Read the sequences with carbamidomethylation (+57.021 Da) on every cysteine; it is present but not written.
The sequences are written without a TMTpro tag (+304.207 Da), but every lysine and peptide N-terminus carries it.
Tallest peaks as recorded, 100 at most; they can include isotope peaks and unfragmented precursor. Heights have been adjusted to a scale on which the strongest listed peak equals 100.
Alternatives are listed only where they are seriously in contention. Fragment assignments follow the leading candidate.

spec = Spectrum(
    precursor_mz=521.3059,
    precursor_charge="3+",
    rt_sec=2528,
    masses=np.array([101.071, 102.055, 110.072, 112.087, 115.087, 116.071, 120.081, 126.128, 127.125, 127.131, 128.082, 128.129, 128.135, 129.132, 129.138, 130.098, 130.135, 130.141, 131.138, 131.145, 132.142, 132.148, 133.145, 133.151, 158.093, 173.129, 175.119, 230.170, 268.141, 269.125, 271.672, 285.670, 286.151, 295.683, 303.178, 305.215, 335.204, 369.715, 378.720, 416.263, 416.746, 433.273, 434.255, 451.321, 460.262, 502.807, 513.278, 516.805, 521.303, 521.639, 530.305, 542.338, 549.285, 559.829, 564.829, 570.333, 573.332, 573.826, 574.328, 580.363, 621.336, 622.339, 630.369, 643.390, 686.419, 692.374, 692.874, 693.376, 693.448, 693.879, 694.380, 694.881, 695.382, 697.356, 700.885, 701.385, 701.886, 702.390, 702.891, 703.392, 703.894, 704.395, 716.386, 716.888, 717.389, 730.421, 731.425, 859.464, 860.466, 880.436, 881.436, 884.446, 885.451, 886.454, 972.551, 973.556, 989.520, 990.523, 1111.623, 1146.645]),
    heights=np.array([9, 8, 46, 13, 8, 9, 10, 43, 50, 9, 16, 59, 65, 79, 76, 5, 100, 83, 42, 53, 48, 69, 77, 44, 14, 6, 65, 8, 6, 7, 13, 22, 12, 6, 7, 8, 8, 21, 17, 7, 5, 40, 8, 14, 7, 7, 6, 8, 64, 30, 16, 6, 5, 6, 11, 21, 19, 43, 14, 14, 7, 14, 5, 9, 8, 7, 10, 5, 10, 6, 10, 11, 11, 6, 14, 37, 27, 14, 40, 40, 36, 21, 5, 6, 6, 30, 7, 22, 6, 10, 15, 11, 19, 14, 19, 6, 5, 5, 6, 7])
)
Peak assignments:
130.135  reporter ion
130.141  reporter ion
129.132  reporter ion
133.145  reporter ion
129.138  reporter ion
132.148  reporter ion
128.135  reporter ion
175.119  y1
521.303  prec+++
128.129  reporter ion
131.145  reporter ion
127.125  reporter ion
132.142  reporter ion
133.151  reporter ion
126.128  reporter ion
573.826  b7++
131.138  reporter ion
521.639  prec+++ 13C
730.421  y6
859.464  y7
972.551  y8
573.332  b2-NH3
530.305  y4
574.328  b7++ 13C
158.093  y1-NH3
112.087  imm R-NH3
286.151  y2-NH3
564.829  y9++
643.390  y5
101.071  imm Q
127.131  reporter ion
102.055  imm E
434.255  b1
686.419  b3-NH3
516.805  b6++
305.215  cleaved tag
303.178  y2
460.262  b5++
416.263  y3
731.425  y6 13C
1146.645  b7
1111.623  y9-NH3
295.683  b2++
973.556  y8 13C
860.466  y7 13C
513.278  y4-NH3
416.746  b4++
630.369  b8++
Suggested sequence: ERLESLNIQR 0.99
Mods: only the fixed ones
Precursor error: +3.2 ppm
Share of listed intensity explained: 66%
Bond coverage: 9 of 9
Precursor neutral mass: 1560.896 Da
Order taken from the database: none

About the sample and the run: The digestion used trypsin. Acquired with HCD fragmentation.